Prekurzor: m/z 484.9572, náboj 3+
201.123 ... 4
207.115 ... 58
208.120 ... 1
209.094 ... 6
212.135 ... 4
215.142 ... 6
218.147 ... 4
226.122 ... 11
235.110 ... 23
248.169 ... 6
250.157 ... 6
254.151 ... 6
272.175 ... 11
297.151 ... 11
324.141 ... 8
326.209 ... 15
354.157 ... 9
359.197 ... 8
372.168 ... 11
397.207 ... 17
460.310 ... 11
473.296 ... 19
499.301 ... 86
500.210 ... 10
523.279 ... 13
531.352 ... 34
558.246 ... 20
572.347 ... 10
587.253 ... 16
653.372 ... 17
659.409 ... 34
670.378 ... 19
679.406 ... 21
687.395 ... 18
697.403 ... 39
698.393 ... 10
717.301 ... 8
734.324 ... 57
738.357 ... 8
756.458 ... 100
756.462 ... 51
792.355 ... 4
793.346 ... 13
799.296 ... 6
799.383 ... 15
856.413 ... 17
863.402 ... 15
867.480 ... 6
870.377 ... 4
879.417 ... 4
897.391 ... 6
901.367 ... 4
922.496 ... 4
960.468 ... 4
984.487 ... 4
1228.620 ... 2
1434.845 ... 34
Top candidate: KWIAPTPQAVITK
Confidence: fairly confident
Elemental formula: C69H113N17O17
Share of listed intensity explained: 27%
Cleavages seen: 5 of 12
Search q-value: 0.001
Order not shown by the fragments: K1-A4, P5-T6, V10-K13
Labelled peaks: 460.310 -> y4; 531.352 -> y5; 659.409 -> y6; 756.462 -> y7; 499.301 -> b4; 250.157 -> b4++; 697.403 -> b6; 922.496 -> b8

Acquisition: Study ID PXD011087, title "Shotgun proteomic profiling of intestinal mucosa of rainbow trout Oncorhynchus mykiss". Species of origin: Oncorhynchus mykiss. Posterior intestinal mucosa scraped, pooled from 3 fish, lysed in urea/thiourea/CHAPS buffer, FASP digestion with trypsin/Lys-C, iRT peptides spiked; microflow C18 LC on TripleTOF 5600+, information-dependent acquisition (Top-40) for library, SWATH for quantification. Experimental condition: material: posterior intestinal mucosa; treatment: mock exposure (sterile tryptic soya broth); time: 3 days post exposure; extract: FASP tryptic digest. Digestion: trypsin. Spectra from TripleTOF 5600.